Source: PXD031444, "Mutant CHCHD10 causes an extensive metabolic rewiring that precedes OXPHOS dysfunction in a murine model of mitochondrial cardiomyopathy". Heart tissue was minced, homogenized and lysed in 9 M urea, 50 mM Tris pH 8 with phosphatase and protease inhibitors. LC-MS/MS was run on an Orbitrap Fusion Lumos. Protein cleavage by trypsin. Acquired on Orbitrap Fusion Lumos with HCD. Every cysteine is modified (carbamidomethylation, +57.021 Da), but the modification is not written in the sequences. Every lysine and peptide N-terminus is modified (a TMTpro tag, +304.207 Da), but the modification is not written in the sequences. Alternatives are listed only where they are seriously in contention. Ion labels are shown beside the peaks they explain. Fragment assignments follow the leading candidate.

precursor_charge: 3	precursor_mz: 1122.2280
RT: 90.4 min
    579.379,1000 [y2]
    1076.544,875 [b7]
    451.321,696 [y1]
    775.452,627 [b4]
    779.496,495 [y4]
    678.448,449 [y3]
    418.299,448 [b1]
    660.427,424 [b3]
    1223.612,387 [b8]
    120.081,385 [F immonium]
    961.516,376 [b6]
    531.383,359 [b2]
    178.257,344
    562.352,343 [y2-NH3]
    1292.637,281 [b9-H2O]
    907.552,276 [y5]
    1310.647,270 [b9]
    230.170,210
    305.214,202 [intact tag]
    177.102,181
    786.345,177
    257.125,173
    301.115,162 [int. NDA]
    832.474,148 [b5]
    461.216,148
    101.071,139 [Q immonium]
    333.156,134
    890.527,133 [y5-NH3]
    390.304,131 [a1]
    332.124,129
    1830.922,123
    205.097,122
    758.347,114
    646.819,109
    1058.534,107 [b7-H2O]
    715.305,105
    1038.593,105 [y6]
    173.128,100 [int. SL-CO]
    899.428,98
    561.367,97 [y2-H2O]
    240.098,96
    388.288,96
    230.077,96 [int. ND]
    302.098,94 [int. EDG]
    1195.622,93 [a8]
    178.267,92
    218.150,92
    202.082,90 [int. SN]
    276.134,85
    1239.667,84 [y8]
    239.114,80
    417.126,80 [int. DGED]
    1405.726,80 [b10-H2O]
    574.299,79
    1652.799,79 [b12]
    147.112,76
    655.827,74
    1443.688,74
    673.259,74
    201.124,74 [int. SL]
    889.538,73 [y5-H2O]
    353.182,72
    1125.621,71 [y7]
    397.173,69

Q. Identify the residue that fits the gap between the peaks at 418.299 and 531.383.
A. Peak-to-peak difference 113.084; matches leucine or isoleucine (L/I), residue mass 113.084.

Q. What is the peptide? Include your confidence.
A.
1. LLEDGEDFSLNDALDSSNSMQTVQK - very strong, 99%

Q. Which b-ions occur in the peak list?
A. b1, b2, b3, b4, b5, b6, b7, b8, b9 and b12.

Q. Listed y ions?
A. y1, y2, y3, y4, y5, y6, y7 and y8.